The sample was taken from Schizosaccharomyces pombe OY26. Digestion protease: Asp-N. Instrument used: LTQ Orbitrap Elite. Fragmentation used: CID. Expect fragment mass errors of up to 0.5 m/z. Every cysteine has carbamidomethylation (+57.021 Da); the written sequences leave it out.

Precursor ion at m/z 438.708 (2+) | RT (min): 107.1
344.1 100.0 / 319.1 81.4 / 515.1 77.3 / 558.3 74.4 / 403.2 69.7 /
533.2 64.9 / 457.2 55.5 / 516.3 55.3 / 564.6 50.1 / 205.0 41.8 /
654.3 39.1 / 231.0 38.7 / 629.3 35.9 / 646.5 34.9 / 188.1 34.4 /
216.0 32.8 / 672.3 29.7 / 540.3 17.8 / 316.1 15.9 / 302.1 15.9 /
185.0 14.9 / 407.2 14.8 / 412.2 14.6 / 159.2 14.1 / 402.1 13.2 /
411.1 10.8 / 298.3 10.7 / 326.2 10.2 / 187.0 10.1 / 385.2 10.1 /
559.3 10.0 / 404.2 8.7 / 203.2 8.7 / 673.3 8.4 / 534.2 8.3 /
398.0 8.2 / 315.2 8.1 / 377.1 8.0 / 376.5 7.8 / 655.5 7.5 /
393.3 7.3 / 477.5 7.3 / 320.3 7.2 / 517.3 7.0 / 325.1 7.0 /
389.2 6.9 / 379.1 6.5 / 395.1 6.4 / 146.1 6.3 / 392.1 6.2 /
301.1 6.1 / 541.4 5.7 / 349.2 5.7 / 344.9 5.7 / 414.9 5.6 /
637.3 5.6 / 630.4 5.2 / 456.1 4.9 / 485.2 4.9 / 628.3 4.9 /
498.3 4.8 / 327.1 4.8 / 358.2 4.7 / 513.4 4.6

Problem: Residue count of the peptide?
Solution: Residue count: 7.

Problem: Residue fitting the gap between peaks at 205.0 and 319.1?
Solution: The interval measures 114.1 and matches asparagine (N), residue mass 114.0.

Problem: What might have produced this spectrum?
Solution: DDILTNW (confidence 99%)

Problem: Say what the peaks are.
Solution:
205.0,y1
319.1,y2
533.2,y4
646.5,y5
231.0,b2
344.1,b3
457.2,b4
558.3,b5
672.3,b6
301.1,y2-18
302.1,y2-17
402.1,y3-18
628.3,y5-18
326.2,b3-18
540.3,b5-18
654.3,b6-18
203.2,a2
316.1,a3
159.2,Imm-W
534.2,y4 M+1
541.4,b5-18 M+1
559.3,b5 M+1
655.5,b6-18 M+1
673.3,b6 M+1

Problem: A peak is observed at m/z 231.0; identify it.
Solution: The ion observed at m/z 231.0 is b2. It represents the first 2 residues (DD), charge 1+.

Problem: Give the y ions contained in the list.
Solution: y1, y2, y4 and y5.